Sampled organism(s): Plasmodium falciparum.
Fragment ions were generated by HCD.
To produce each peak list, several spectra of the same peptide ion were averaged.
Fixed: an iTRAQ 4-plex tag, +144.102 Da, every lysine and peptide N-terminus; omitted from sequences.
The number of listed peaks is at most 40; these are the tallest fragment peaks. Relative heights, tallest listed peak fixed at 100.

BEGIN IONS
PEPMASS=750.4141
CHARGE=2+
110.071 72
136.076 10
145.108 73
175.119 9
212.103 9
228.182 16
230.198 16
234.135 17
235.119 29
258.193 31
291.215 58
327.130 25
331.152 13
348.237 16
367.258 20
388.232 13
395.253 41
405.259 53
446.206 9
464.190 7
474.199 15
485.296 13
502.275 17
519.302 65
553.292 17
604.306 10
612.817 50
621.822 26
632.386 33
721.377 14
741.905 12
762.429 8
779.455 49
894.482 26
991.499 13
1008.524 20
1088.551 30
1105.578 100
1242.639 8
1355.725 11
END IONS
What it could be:
1. IHPNDFLNNK (secure)
Molecular formula: C62[13C]6H106N18[15N]2O18
Intensity explained: 88%
Bonds covered: 9 of 9
From protein: High molecular weight rhoptry protein 2 (RhopH2, C0H571)
Location: 1159-1168
Residues whose order the peaks leave open: none
Matched peaks: 110.071 Imm-H; 145.108 whole tag; 212.103 int. PN; 230.198 a1; 235.119 int. HP; 258.193 b1; 291.215 y1; 327.130 int. PND; 367.258 a2; 388.232 y2-NH3; 395.253 b2; 405.259 y2; 464.190 int. HPND; 474.199 int. PNDF; 502.275 y3-NH3; 519.302 y3; 553.292 y8^2+; 612.817 y9-H2O^2+; 621.822 y9^2+; 632.386 y4; 721.377 b5; 741.905 prec-NH3^2+; 762.429 y5-NH3; 779.455 y5; 894.482 y6; 991.499 y7-NH3; 1008.524 y7; 1088.551 y8-NH3; 1105.578 y8; 1242.639 y9